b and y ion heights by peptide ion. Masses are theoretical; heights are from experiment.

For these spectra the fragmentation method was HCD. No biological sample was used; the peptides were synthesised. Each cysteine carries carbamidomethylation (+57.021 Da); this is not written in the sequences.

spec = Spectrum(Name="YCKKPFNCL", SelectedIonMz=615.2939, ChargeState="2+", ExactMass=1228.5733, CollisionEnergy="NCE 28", productMz=[132.102, 292.133, 324.101, 406.175, 452.196, 453.747, 469.731, 533.762, 549.747, 553.244, 580.291, 650.297, 778.392, 824.412, 906.487, 938.455, 1066.517], abundance=[51, 596, 991, 168, 142, 41, 160, 999, 355, 50, 291, 776, 507, 176, 928, 291, 156], label=["y(1)", "y(2)", "b(2)", "y(3)", "b(3)", "y(7)^2+", "b(7)^2+", "y(8)^2+", "b(8)^2+", "y(4)", "b(4)", "y(5)", "y(6)", "b(6)", "y(7)", "b(7)", "y(8)"])

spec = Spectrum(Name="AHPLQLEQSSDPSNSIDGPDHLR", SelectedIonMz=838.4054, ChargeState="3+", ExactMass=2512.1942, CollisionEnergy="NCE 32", productMz=[175.119, 209.103, 288.203, 306.156, 319.174, 347.685, 419.240, 425.262, 540.289, 547.299, 637.342, 654.321, 660.383, 694.363, 711.834, 789.425, 809.390, 917.484, 922.474, 983.959, 1004.516, 1009.506, 1047.988, 1123.549, 1153.056, 1206.575, 1210.581, 1307.634], abundance=[166, 963, 115, 32, 29, 235, 87, 337, 39, 117, 116, 240, 137, 999, 27, 123, 607, 53, 192, 31, 48, 249, 33, 167, 154, 301, 97, 399], label=["y(1)", "b(2)", "y(2)", "b(3)", "y(5)^2+", "y(6)^2+", "b(4)", "y(3)", "y(4)", "b(5)", "y(5)", "y(12)^2+", "b(6)", "y(6)", "y(13)^2+", "b(7)", "y(7)", "b(8)", "y(8)", "y(18)^2+", "b(9)", "y(9)", "y(19)^2+", "y(10)", "y(21)^2+", "b(11)", "y(11)", "y(12)"])

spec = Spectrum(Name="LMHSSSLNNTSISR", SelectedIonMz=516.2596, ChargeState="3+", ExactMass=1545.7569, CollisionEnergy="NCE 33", productMz=[175.119, 262.151, 375.235, 378.689, 382.191, 435.711, 462.267, 469.223, 492.732, 556.255, 563.315, 643.287, 677.358, 717.344, 791.401, 870.414, 984.457], abundance=[266, 339, 445, 43, 201, 36, 999, 61, 49, 52, 404, 298, 268, 105, 116, 155, 35], label=["y(1)", "y(2)", "y(3)", "b(7)^2+", "b(3)", "b(8)^2+", "y(4)", "b(4)", "b(9)^2+", "b(5)", "y(5)", "b(6)", "y(6)", "y(13)^2+", "y(7)", "b(8)", "b(9)"])

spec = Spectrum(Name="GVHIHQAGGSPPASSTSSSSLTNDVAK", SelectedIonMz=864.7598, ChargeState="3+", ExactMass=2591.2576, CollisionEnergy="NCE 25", productMz=[147.113, 157.097, 218.150, 294.156, 317.218, 372.201, 400.712, 407.240, 429.222, 432.245, 472.738, 511.262, 521.265, 544.299, 546.288, 554.778, 569.791, 605.302, 605.310, 647.336, 648.818, 648.826, 672.358, 692.334, 692.342, 742.866, 743.395, 760.420, 776.378, 786.382, 800.416, 824.905, 829.898, 847.452, 857.438, 868.421, 873.414, 916.930, 925.442, 934.484, 944.470, 960.961, 973.472, 1021.516, 1023.996, 1041.522, 1108.548, 1138.531, 1188.065, 1209.596, 1209.612, 1296.628, 1296.644, 1383.660, 1383.676, 1454.697, 1551.750], abundance=[42, 6, 98, 68, 42, 16, 8, 46, 25, 31, 155, 8, 193, 49, 76, 13, 153, 302, 302, 187, 224, 224, 68, 99, 99, 97, 146, 114, 55, 81, 36, 999, 45, 186, 64, 26, 36, 21, 45, 209, 559, 19, 28, 248, 11, 18, 282, 26, 14, 186, 186, 149, 149, 133, 133, 35, 98], label=["y(1)", "b(2)", "y(2)", "b(3)", "y(3)", "b(7)^2+", "b(8)^2+", "b(4)", "b(9)^2+", "y(4)", "b(10)^2+", "y(10)^2+", "b(11)^2+", "b(5)", "y(5)", "y(11)^2+", "b(12)^2+", "y(12)^2+", "b(13)^2+", "y(6)", "y(13)^2+", "b(14)^2+", "b(6)", "y(14)^2+", "b(15)^2+", "b(16)^2+", "b(7)", "y(7)", "y(16)^2+", "b(17)^2+", "b(8)", "y(17)^2+", "b(18)^2+", "y(8)", "b(9)", "y(18)^2+", "b(19)^2+", "b(20)^2+", "y(20)^2+", "y(9)", "b(10)", "y(21)^2+", "b(21)^2+", "y(10)", "b(22)^2+", "b(11)", "y(11)", "b(24)^2+", "b(25)^2+", "y(12)", "b(13)", "y(13)", "b(14)", "y(14)", "b(15)", "y(15)", "y(16)"])